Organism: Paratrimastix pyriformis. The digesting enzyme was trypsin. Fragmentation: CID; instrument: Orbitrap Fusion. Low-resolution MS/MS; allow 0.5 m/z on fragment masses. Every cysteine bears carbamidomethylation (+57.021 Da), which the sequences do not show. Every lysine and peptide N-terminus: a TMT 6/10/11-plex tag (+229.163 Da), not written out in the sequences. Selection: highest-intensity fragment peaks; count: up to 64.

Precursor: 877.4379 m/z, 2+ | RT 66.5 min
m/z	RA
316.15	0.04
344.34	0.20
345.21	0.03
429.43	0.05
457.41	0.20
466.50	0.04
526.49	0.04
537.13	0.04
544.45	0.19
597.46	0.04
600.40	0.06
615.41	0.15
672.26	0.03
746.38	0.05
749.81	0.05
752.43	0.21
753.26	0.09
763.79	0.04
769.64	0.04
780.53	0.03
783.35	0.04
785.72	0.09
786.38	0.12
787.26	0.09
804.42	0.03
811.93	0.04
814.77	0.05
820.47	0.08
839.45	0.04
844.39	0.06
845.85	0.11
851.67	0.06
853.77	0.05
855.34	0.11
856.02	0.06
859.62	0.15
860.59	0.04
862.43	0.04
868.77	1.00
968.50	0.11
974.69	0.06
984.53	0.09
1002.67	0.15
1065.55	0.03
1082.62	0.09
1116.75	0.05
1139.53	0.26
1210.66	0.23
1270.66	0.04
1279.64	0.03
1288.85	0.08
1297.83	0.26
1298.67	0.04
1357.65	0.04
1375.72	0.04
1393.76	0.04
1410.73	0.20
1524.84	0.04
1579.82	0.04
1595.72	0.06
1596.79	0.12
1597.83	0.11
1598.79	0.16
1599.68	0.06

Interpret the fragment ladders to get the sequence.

The uncharged mass of the precursor at m/z 877.4379 (2+) is 1752.861 Da.

Here is the y series, read from the C-terminus and starting from water plus a proton (19.018):
y 752.43: +733.41 = a stretch of undetermined residues
y 968.50: +216.07 = a gap that may be D + T, or E + S (this step gives no order)
y 1082.62: +114.12 = N
y 1139.53: +56.91 = G
y 1210.66: +71.13 = A
y 1297.83: +87.17 = S
y 1410.73: +112.90 = L/I
Taking the last y ion from MH+ leaves 343.14 = N with the terminal +229.16

The b ions, taken from the N-terminus, build up from a proton (1.007):
b1 344.34: +343.33 = N with the terminal +229.16
b2 457.41: +113.07 = L/I
b3 544.45: +87.04 = S
b4 615.41: +70.96 = A
b6 786.38: +170.97 = a gap that may be G + N (this step gives no order)
b8 1002.67: +216.29 = a gap that may be D + T, or E + S (this step gives no order)
b9 1116.75: +114.08 = N
b11 1288.85: +172.10 = a gap that may be A + T, or D + G (this step gives no order)
b12 1375.72: +86.87 = S
b14 1579.82: +204.10 = a gap that may be F + G, or G + M(+15.99) (this step gives no order)
How far from the last b ion to MH+ minus water? 156.04 = R

These steps get as far as NLSAGN<216.29>N<172.10>S<204.10>R, leaving the gaps open. L is written for L/I.

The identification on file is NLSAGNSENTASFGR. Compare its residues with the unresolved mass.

216.29 = SE (calculated 216.075)
172.10 = TA (calculated 172.085)
204.10 = FG (calculated 204.090)
Its calculated mass is 1752.859 Da, and the precursor gives 1752.861.

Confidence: 0.99
Peak labels: b1 = 344.34 | a2 = 429.43 | b2 = 457.41 | b3-H2O = 526.49 | b3 = 544.45 | b4-H2O = 597.46 | b4 = 615.41 | y7 = 752.43 | y7 isotope = 753.26 | b6-NH3 = 769.64 | b6 = 786.38 | prec-H2O++ = 868.77 | y9 = 968.50 | a8 = 974.69 | b8-H2O = 984.53 | b8 = 1002.67 | y10-NH3 = 1065.55 | y10 = 1082.62 | b9 = 1116.75 | y11 = 1139.53 | y12 = 1210.66 | b11-H2O = 1270.66 | y13-H2O = 1279.64 | b11 = 1288.85 | y13 = 1297.83 | y13 isotope = 1298.67 | b12 = 1375.72 | y14-NH3 = 1393.76 | y14 = 1410.73 | b14 = 1579.82